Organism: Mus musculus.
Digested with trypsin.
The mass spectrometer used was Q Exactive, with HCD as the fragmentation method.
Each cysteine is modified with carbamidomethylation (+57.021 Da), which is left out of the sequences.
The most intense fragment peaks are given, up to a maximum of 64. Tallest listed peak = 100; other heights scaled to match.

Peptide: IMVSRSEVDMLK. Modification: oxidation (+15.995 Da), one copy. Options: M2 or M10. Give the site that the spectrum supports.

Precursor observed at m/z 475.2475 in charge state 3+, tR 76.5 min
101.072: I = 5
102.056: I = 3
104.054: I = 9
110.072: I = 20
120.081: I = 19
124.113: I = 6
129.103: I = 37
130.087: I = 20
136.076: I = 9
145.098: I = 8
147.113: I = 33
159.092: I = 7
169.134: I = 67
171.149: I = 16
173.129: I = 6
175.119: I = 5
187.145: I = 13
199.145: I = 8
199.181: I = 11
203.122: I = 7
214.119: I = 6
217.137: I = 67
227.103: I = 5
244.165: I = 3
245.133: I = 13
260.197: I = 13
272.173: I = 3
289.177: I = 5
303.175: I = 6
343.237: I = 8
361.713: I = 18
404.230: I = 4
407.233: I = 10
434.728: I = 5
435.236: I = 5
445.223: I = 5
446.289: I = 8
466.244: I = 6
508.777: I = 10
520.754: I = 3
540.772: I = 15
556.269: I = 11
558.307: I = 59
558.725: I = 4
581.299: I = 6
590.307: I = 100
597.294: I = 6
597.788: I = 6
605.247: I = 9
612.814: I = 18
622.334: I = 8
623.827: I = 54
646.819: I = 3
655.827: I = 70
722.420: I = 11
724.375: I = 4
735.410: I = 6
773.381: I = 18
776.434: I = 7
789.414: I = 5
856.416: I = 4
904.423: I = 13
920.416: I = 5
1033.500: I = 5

The modification is placed on M10, which gives IMVSRSEVDM(+15.99)LK. A modification at M10 accounts for b2 at 245.133, y9^2+ at 540.772 and y10^2+ at 590.307, whereas one at M2 does not.

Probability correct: 98%
Fragment assignments: imm(E) (102.06) | imm(M) (104.05) | y1-H2O (129.10) | y1-NH3 (130.09) | y1 (147.11) | a2 (217.14) | b2 (245.13) | y2 (260.20) | y3-CH4SO (343.24) | y3 (407.23) | y9^2+ (540.77) | y10-CH4SO^2+ (558.31) | y10-H2O^2+ (581.30) | y10^2+ (590.31) | y11-CH4SO^2+ (623.83) | y11-H2O^2+ (646.82) | y11^2+ (655.83)